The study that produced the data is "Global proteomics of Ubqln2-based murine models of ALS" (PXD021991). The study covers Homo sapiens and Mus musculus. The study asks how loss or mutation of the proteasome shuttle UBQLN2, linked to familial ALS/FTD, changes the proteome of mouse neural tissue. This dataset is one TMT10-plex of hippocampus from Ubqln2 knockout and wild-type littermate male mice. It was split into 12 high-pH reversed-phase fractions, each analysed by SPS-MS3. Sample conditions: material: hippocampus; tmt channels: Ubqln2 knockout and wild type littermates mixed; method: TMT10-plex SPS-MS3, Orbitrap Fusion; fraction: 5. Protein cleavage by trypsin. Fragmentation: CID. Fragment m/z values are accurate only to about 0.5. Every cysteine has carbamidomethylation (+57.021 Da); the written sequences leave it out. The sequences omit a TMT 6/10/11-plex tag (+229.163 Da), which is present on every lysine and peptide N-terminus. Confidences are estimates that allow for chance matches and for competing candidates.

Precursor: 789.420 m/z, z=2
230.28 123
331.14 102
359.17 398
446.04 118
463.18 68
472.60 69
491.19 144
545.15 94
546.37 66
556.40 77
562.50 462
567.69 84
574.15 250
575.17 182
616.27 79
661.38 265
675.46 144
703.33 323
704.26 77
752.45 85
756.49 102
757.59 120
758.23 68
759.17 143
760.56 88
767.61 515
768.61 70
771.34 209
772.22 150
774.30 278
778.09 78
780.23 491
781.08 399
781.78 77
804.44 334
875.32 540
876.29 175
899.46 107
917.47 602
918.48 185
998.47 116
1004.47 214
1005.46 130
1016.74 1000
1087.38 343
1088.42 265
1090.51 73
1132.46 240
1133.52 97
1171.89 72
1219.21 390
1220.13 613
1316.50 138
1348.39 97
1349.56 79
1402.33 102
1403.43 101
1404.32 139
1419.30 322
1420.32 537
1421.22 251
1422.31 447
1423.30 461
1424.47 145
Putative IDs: {"ESQETLVATQSR": "99%"}
Calculated mass: 1576.8260 Da | Backbone bonds with an ion: 9 of 11 | Protein's organism: Mus musculus | Neutral mass: 1576.825 Da
Peak identities:
230.28 123 "?"
331.14 102 "a1 or y6^2+"
359.17 398 "b1"
446.04 118 "b2"
463.18 68 "?"
472.60 69 "?"
491.19 144 "y4"
545.15 94 "y5-NH3"
546.37 66 "?"
556.40 77 "b3-H2O"
562.50 462 "y5"
567.69 84 "?"
574.15 250 "b3"
575.17 182 "?"
616.27 79 "?"
661.38 265 "y6"
675.46 144 "?"
703.33 323 "b4"
704.26 77 "b4 isotope"
752.45 85 "?"
756.49 102 "?"
757.59 120 "?"
758.23 68 "?"
759.17 143 "?"
760.56 88 "?"
767.61 515 "?"
768.61 70 "?"
771.34 209 "?"
772.22 150 "?"
774.30 278 "y7"
778.09 78 "?"
780.23 491 "prec-H2O^2+"
781.08 399 "?"
781.78 77 "?"
804.44 334 "b5"
875.32 540 "y8"
876.29 175 "y8 isotope"
899.46 107 "b6-H2O"
917.47 602 "b6"
918.48 185 "b6 isotope"
998.47 116 "b7-H2O"
1004.47 214 "y9"
1005.46 130 "y9 isotope"
1016.74 1000 "b7"
1087.38 343 "b8"
1088.42 265 "b8 isotope"
1090.51 73 "?"
1132.46 240 "y10"
1133.52 97 "y10 isotope"
1171.89 72 "?"
1219.21 390 "?"
1220.13 613 "?"
1316.50 138 "b10"
1348.39 97 "?"
1349.56 79 "?"
1402.33 102 "?"
1403.43 101 "?"
1404.32 139 "?"
1419.30 322 "?"
1420.32 537 "?"
1421.22 251 "?"
1422.31 447 "?"
1423.30 461 "?"
1424.47 145 "?"